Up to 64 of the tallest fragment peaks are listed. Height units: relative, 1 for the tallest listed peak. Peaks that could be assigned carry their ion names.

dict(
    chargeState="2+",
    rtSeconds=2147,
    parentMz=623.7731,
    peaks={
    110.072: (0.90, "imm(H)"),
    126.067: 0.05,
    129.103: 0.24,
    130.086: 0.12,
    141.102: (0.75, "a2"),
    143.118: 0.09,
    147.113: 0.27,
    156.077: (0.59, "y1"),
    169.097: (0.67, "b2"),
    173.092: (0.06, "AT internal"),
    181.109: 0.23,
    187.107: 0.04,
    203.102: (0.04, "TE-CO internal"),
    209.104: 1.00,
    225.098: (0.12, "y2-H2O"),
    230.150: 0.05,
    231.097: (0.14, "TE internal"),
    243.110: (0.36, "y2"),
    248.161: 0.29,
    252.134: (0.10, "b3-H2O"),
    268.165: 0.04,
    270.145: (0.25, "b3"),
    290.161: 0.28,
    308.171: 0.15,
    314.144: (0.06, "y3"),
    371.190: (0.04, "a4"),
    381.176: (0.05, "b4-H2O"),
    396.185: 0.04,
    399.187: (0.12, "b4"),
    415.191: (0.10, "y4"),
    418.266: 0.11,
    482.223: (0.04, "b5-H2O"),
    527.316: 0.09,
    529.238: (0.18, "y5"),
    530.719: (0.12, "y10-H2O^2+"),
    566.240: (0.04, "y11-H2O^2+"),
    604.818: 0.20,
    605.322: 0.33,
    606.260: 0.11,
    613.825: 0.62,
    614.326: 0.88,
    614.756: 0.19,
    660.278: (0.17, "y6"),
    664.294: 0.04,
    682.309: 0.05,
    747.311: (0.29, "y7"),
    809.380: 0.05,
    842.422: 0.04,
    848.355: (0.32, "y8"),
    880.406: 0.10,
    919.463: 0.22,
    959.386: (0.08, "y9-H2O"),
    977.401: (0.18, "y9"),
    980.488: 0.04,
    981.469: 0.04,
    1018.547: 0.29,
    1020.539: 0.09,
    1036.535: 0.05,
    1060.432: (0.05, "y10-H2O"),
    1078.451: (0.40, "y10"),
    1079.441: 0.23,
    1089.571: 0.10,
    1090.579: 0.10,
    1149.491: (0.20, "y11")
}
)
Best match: PATETSMNTASH (99%)
Mods: none
Precursor mass error: +1.7 ppm
Cleavages seen: 11 of 11
Protein's organism: Homo sapiens

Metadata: organism=Homo sapiens. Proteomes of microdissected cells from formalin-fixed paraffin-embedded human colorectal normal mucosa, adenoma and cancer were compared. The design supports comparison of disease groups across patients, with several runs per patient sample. Recorded for this sample: material: colorectal tissue, microdissected cells (FFPE); clinical group: cancer. For these spectra the fragmentation method was HCD.